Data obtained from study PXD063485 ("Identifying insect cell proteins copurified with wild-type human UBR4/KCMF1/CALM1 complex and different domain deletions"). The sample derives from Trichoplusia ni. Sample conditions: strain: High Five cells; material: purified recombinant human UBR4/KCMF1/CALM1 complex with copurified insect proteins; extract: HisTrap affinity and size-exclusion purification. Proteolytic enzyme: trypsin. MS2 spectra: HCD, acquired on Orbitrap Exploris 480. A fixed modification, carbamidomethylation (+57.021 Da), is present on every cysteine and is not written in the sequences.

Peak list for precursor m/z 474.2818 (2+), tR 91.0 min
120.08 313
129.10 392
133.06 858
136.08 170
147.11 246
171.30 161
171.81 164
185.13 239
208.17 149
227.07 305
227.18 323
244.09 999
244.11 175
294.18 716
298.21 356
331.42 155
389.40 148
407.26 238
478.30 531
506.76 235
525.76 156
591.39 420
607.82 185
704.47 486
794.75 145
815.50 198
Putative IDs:
1. DQLIALFK (prob. 99%)
Monoisotopic mass: 946.5488 Da
Precursor mass error: +0.3 ppm
Cleavages seen: 6 of 7
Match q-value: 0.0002
Marked peaks: 147.11 = y1, 294.18 = y2, 407.26 = y3, 478.30 = y4, 591.39 = y5, 704.47 = y6, 244.09 = b2, 129.10 = y1-H2O, 815.50 = y7-NH3, 227.07 = b2-NH3, 185.13 = int. IA, 227.18 = int. LI, 298.21 = int. LIA, 120.08 = imm. F